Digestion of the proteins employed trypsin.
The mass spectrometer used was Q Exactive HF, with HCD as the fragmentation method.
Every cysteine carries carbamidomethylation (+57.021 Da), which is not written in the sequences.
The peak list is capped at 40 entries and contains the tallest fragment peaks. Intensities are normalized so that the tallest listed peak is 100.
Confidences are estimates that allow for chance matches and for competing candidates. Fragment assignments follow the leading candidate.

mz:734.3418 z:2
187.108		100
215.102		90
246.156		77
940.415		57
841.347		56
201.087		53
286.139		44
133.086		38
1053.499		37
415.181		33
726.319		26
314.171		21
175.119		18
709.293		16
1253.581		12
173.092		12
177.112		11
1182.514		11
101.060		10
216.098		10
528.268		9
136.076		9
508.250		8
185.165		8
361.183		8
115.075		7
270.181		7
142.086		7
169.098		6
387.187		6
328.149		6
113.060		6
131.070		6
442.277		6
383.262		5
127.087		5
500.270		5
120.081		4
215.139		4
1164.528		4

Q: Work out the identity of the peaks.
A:
ion	m/z
y1+	175.12
y2+	246.16
y3+	361.18
y4+	508.25
y5+	726.32
y6+	841.35
y7+	940.42
y8+	1053.50
y10+	1253.58
b2+	215.10
b3+	286.14
b4+	415.18
b5+	528.27
y5-NH3+	709.29
y9-H2O+	1164.53
a2+	187.11
a4+	387.19
a5+	500.27
int AE-CO	173.09
int AE	201.09
int AEL	314.17
imm(F)	120.08

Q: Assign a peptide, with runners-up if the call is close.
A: DVAELVDW[Dioxidation]FDAR
Posterior probability: 0.90
Could also be: nothing close

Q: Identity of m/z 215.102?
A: That's b2+ at m/z 215.102, in other words the first 2 residues (DV), charge 1+.

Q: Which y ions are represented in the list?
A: y1, y2, y3, y4, y5, y6, y7, y8 and y10.

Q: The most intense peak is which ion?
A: The signal at m/z 187.108 corresponds to a2+, namely the first 2 residues (DV), charge 1+, minus CO.

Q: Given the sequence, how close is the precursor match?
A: That is an error of +0.9 ppm, since the calculated m/z is 734.3412.